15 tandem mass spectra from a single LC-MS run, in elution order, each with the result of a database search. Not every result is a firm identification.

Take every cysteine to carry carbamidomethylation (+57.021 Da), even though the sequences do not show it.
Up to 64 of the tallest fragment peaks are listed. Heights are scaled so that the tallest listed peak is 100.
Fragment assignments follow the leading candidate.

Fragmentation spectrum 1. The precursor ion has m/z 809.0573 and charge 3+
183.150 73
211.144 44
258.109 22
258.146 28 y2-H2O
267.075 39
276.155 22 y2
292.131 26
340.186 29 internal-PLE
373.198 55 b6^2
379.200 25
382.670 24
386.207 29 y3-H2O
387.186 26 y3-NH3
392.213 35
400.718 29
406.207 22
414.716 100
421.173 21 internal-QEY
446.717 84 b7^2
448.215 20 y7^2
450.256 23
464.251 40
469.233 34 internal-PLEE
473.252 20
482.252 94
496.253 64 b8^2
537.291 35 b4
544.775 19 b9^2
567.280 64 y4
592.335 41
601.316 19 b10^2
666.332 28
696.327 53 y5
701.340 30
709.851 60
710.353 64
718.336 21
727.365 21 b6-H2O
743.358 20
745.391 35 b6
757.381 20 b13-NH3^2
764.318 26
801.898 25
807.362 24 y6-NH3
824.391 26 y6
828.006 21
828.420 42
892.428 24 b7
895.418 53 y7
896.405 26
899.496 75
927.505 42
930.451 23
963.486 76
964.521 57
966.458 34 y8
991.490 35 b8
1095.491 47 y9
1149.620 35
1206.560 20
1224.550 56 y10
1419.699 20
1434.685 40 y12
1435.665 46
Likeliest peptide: KHRDHAM[Oxidation]VPLEEAAQEYQEK (confident)
Chemical formula: C103H161N31O35S
Explained intensity: 42%
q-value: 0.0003
Neutral mass: 2424.150 Da
Stretches of unproven order: K1-D4, H5-A6, Y17-Q18, E19-K20

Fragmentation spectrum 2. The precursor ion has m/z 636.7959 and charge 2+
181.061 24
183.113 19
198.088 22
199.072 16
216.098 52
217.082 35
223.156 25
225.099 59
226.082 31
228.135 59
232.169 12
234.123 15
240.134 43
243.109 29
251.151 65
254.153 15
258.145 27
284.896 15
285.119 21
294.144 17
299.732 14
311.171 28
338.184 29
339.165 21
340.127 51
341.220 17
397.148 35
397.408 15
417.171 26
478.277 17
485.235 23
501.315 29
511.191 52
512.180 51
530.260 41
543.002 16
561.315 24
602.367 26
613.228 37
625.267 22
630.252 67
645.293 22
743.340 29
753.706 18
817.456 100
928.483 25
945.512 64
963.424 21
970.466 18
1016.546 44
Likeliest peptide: unidentified
Neutral mass: 1271.577 Da

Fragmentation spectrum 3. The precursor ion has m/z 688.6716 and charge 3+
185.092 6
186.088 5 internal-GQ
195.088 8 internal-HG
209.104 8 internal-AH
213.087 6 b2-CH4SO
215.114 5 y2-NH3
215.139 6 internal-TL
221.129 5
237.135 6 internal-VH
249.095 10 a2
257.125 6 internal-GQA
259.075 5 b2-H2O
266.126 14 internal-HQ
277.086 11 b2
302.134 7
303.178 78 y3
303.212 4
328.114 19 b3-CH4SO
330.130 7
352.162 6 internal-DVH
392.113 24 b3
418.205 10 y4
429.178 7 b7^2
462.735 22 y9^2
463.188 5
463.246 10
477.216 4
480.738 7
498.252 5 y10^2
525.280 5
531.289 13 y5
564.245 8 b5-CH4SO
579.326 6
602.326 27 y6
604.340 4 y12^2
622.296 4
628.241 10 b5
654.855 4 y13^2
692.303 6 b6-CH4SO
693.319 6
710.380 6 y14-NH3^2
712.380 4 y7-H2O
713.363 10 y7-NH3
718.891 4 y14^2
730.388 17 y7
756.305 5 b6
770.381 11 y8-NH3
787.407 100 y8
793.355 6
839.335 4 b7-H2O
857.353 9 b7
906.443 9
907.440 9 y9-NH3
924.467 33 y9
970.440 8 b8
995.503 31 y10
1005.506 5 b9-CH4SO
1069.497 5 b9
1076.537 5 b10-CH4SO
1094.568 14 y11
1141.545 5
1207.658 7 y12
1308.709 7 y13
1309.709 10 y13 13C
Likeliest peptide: M[Oxidation]EDVHQTLVAHGQALDAGR (confident)
Chemical formula: C85H138N28O30S
Explained intensity: 87%
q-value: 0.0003
Neutral mass: 2062.993 Da
Stretches of unproven order: M1-E2, V4-H5, A17-R19

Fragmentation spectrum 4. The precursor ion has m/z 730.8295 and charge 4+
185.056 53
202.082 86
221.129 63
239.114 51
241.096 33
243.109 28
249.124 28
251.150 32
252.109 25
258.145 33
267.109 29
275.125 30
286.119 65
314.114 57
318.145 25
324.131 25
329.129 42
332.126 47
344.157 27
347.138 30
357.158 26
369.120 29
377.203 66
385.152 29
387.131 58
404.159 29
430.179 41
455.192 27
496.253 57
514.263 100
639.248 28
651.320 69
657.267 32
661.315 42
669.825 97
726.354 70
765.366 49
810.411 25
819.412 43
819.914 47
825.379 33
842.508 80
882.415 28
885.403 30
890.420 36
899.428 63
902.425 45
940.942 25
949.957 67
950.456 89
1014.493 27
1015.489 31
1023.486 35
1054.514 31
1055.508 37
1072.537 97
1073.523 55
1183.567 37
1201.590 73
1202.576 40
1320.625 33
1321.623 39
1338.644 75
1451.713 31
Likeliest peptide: no reliable match
Neutral mass: 2919.289 Da

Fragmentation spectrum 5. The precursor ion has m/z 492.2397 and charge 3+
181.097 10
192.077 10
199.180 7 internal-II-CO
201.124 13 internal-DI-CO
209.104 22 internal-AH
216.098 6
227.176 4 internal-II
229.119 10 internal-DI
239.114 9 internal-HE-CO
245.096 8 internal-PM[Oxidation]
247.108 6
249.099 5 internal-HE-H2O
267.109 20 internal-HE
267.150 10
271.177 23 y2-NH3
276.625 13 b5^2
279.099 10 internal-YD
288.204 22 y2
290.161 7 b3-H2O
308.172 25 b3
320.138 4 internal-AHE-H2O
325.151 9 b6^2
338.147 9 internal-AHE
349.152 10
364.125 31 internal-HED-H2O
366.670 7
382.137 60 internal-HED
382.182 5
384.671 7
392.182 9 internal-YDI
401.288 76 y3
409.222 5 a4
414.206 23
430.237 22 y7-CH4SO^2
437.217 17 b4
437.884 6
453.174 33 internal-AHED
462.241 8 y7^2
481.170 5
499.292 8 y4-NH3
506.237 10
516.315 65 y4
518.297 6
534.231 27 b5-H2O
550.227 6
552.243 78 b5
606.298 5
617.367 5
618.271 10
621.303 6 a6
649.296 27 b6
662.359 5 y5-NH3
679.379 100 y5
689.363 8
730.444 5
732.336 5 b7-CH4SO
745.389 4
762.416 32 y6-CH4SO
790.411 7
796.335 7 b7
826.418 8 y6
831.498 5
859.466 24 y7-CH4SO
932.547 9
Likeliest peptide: VAHEDPM[Oxidation]YDIIR (confident)
Chemical formula: C64H99N17O21S
Explained intensity: 83%
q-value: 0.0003
Neutral mass: 1473.697 Da
Stretches of unproven order: V1-H3, I11-R12

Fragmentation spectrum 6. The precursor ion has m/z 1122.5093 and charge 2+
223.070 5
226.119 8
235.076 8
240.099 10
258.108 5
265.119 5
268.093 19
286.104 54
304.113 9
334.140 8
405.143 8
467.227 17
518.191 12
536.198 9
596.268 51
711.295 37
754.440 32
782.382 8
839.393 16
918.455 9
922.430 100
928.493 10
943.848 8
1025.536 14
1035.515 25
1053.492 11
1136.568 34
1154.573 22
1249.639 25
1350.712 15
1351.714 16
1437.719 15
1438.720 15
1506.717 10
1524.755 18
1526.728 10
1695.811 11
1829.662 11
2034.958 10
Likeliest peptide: unknown
Neutral mass: 2243.004 Da

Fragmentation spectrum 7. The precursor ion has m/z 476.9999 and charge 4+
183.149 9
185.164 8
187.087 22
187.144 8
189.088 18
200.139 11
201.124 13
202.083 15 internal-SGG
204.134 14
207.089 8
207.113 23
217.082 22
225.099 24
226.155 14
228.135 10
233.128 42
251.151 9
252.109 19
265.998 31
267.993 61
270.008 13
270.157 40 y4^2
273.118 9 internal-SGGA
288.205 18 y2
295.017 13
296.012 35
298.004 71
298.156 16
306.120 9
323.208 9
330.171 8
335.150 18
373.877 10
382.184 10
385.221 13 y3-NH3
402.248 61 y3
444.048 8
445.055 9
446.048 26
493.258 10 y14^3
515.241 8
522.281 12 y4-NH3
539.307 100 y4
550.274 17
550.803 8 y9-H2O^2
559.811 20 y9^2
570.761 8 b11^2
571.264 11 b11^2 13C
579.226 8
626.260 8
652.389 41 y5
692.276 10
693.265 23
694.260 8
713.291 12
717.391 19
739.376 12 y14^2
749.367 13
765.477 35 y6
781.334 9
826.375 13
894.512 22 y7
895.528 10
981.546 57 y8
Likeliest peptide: [Acetyl]-AWKSGGASHSELIHNLR (confident)
Chemical formula: C83H129N27O25
Explained intensity: 39%
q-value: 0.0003
Neutral mass: 1903.970 Da
Stretches of unproven order: A1-K3, S4-S8, L16-R17

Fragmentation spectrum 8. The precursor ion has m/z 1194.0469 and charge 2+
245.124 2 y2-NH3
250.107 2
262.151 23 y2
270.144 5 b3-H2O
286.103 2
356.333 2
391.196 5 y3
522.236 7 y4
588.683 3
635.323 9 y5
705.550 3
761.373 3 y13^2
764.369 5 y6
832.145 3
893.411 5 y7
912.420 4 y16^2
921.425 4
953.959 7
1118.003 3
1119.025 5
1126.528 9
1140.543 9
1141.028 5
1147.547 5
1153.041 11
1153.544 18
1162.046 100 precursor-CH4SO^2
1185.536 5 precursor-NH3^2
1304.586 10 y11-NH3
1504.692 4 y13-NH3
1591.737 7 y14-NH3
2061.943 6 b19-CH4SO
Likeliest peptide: LSSEM[Oxidation]NTSTVNSAREELMESR (fairly confident)
Chemical formula: C93H159N29O40S2
Explained intensity: 68%
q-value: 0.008
Neutral mass: 2386.079 Da
Stretches of unproven order: L1-M5, N6-S8, T9-R14, S20-R21

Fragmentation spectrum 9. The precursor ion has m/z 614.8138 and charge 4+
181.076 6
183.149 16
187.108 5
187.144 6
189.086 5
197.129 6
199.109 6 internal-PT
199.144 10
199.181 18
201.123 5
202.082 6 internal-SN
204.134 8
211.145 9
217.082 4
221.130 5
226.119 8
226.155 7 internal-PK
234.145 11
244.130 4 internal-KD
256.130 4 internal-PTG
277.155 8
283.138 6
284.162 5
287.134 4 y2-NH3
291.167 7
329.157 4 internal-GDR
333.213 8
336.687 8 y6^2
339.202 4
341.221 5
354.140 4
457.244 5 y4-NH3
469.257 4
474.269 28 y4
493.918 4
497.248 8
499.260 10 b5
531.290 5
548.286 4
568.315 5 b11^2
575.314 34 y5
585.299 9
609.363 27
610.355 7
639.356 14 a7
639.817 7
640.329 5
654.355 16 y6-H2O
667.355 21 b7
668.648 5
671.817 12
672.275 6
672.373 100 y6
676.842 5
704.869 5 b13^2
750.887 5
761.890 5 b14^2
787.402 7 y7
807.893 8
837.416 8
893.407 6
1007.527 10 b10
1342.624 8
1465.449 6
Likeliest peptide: GLGDRPAPKDKWSNFDPTGLER (fairly confident)
Chemical formula: C108H166N32O34
Explained intensity: 49%
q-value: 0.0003
Neutral mass: 2455.226 Da
Stretches of unproven order: G1-R5, P6-A7, P8-D10, W12-S13, G19-R22

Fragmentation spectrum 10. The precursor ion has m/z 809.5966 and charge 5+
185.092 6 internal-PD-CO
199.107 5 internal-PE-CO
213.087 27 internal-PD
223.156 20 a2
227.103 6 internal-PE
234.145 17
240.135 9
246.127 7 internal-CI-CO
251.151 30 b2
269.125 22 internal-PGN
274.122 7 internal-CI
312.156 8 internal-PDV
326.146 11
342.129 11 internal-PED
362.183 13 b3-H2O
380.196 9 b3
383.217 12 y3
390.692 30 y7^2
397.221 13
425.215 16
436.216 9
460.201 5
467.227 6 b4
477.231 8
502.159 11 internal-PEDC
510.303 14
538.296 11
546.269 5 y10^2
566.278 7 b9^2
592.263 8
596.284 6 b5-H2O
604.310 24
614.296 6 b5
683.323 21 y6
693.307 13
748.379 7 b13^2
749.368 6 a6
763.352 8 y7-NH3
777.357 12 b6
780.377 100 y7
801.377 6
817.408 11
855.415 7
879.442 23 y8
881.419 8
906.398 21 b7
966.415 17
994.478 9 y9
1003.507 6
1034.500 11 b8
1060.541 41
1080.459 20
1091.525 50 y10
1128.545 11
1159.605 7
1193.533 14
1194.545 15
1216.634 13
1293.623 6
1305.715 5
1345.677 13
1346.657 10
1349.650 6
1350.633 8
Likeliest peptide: HLESFYEKPPPGLIKEDETKPEDCIPDVPGNEHAR (fairly confident)
Chemical formula: C178H271N47O59S
Explained intensity: 58%
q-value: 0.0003
Neutral mass: 4042.947 Da
Stretches of unproven order: H1-L2, P10-L13, I14-I25, G30-E32, H33-R35

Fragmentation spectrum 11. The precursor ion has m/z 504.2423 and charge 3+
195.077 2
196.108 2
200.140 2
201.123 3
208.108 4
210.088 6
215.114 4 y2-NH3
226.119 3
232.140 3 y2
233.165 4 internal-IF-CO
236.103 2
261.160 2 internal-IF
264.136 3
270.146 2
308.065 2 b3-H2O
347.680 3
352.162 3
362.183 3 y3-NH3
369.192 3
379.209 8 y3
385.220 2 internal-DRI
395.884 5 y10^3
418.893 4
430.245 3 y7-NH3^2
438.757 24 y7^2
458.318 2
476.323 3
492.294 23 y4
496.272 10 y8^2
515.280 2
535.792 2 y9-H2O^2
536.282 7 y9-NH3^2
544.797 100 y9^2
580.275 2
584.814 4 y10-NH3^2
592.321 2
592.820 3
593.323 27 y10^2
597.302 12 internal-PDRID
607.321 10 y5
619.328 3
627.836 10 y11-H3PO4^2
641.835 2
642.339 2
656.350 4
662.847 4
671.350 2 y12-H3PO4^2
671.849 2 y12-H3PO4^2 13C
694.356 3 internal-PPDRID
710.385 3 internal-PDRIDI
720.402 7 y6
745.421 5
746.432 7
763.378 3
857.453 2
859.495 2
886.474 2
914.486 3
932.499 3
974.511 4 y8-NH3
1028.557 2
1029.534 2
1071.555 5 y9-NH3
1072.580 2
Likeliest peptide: ASS[Phospho]PPDRIDIFGR (confident)
Chemical formula: C62H100N19O23P
Explained intensity: 74%
Neutral mass: 1509.705 Da
Stretches of unproven order: A1-S3, G12-R13

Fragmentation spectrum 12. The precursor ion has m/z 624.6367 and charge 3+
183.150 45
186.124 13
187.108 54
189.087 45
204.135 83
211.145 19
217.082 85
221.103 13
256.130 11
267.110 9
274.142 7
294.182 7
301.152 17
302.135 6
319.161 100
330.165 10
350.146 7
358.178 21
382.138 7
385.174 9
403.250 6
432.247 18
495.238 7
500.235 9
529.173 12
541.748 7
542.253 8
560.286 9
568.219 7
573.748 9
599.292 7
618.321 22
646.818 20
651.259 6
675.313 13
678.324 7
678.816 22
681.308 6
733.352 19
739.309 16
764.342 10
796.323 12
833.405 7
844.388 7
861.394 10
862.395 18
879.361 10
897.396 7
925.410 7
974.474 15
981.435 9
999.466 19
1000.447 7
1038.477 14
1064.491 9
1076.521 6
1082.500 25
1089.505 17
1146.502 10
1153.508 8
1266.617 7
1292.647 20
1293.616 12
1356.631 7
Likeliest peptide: no reliable match
Neutral mass: 1870.888 Da

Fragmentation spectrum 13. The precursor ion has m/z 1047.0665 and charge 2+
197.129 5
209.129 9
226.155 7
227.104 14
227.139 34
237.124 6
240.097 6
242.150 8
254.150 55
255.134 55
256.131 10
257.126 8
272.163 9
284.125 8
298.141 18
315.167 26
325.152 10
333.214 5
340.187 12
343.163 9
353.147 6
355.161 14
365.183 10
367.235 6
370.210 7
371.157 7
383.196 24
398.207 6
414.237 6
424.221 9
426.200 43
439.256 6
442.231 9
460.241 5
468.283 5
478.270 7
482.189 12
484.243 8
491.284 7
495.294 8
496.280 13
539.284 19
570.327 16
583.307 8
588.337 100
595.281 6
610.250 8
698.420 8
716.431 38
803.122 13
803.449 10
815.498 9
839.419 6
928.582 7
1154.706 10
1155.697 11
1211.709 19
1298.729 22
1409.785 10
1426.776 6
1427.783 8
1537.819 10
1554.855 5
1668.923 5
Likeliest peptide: no confident match
Neutral mass: 2092.118 Da

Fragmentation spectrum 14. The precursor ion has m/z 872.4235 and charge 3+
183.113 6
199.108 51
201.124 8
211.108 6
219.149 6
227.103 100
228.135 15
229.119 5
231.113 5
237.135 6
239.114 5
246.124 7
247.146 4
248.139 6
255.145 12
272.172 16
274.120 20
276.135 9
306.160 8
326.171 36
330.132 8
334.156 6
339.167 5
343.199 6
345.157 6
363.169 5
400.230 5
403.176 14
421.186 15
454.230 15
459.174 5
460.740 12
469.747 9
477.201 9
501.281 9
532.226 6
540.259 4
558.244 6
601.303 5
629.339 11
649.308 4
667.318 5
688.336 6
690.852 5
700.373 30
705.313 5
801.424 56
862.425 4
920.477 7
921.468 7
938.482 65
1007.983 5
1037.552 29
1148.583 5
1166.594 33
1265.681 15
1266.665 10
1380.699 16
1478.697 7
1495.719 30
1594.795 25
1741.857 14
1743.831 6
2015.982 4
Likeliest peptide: none found
Neutral mass: 2614.249 Da

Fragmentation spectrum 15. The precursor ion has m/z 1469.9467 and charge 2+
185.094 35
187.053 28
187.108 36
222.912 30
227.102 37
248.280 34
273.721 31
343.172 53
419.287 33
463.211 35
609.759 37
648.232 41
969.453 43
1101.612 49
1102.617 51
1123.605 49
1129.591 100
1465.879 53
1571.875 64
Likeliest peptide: no reliable match
Neutral mass: 2937.879 Da

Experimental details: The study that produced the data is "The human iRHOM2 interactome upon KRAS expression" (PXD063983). Taxon: Homo sapiens. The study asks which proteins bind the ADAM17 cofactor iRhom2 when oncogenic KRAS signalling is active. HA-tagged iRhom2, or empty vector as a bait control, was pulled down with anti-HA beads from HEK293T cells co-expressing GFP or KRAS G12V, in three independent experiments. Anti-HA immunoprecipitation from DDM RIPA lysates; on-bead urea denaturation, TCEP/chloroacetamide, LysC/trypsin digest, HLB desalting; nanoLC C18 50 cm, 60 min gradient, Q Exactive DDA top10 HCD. Sample conditions: material: cells (anti-HA immunoprecipitate); genotype: empty vector; treatment: GFP control; medium: DMEM high glucose with 10% FBS; extract: anti-HA pull-down, on-bead tryptic digest. Proteolysis was carried out with trypsin. Spectra were recorded on Q Exactive using HCD fragmentation.